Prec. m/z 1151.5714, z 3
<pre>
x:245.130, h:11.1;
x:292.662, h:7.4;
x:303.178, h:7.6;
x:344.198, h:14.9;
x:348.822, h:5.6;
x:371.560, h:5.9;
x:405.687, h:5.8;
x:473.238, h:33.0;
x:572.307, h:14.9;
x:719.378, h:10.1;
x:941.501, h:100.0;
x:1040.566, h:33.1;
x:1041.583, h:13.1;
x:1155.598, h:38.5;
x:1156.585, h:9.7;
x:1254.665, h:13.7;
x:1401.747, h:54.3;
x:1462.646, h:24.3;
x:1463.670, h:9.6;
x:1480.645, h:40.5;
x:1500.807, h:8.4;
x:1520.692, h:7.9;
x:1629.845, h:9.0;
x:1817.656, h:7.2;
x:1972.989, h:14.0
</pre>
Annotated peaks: 245.130 [internal-PF]; 292.662 [y5-H2O++]; 303.178 [y2+]; 344.198 [internal-PFV]; 473.238 [internal-PFVE]; 572.307 [internal-PFVEV]; 719.378 [internal-PFVEVF]; 941.501 [y8+]; 1040.566 [y9+]; 1155.598 [y10+]; 1254.665 [y11+]; 1401.747 [y12+]; 1462.646 [b14-H2O+]; 1480.645 [b14+]; 1500.807 [y13+]; 1629.845 [y14+]
Peptide candidates:
#1 ELHAQASQGEDNSIPFVEVFVDVPLEVAEQR 90%
Molecular formula: C152H234N40O52 | Theoretical neutral mass: 3451.6896 Da | Error: +0.8 ppm | Share of listed intensity explained: 84% | Bond coverage: 9 of 30 | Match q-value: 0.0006 | From protein: Adenylyl-sulfate kinase (BJF96_g7564, A0A2J8BWN4) | Taxon: Verticillium dahliae | Order taken from the database: E1-I14, P15-V17, P24-E29, Q30-R31

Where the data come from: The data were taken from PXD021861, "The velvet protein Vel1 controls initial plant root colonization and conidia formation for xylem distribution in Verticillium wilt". Sample organism: Verticillium dahliae JR2. Conditions of this sample: strain: JR2; material: mycelium; medium: potato dextrose medium; time: 72 h growth; extract: GFP-Trap affinity pull-down. Proteins were cut into peptides with trypsin. Acquisition instrument: Q Exactive HF. Processing: isotope clusters collapsed and converted to charge 1; other peaks left as measured.